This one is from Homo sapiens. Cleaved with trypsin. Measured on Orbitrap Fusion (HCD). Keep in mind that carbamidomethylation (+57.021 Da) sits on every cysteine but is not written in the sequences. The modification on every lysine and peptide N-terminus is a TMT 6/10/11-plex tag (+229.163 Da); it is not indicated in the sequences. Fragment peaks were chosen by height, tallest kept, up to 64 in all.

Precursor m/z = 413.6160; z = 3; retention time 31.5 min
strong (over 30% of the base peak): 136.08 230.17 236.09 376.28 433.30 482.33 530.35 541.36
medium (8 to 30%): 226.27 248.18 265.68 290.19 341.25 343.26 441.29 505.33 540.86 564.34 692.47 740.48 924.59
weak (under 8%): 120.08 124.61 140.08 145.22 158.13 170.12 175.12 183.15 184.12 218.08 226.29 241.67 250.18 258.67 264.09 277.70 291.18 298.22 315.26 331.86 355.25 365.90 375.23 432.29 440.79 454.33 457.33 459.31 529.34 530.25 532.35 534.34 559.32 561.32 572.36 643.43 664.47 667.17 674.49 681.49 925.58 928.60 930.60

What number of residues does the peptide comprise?
Residues: 7.

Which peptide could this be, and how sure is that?
1) LRPLPGK | very strong

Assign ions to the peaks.
y2	433.30
y3	530.35
b2-NH3	482.33
cleaved tag	230.17
y1	376.28
y3(2+)	265.68
b1	343.26
b4-NH3	692.47
b3-NH3(2+)	290.19
y5	740.48
b2(2+)	250.18
y4	643.43
b4(2+)	355.25
a1	315.26
b2-NH3(2+)	241.67

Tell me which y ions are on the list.
y1, y2, y3, y4 and y5.

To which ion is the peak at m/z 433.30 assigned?
mz=433.30; ion=y2; description=the last 2 residues (GK), charge 1+